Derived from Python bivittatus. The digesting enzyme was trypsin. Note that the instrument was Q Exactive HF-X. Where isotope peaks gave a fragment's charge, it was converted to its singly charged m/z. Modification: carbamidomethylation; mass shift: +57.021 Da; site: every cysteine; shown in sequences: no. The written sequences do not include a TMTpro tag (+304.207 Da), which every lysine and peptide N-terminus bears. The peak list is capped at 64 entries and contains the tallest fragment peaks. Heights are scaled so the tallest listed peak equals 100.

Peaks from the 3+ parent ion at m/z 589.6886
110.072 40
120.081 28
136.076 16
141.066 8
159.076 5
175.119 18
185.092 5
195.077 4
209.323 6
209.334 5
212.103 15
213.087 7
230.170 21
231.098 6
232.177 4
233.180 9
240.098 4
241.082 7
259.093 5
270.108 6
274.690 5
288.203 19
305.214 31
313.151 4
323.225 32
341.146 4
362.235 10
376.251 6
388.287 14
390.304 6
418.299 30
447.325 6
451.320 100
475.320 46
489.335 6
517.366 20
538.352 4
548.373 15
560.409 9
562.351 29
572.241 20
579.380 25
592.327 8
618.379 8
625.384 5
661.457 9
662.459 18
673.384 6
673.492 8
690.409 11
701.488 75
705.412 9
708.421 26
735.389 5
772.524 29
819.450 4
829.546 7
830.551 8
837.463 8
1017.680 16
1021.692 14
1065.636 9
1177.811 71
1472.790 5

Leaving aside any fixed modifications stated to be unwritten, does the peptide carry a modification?
No, none.

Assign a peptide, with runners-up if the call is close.
GLLIAGTEEQK
Probability correct: 99%
Could also be: -

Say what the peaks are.
intact tag 305.214, b1 362.235, a2 447.325, y1 451.320, b2 475.320, a3 560.409, y2-NH3 562.351, y2 579.380, a4 673.492, y3-H2O 690.409, b4 701.488, y3 708.421, b5 772.524, y4-H2O 819.450, b6 829.546, y4 837.463

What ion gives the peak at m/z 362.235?
m/z 362.235 corresponds to b1, i.e. the first residue (G), charge 1+.

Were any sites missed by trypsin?
Count: 0.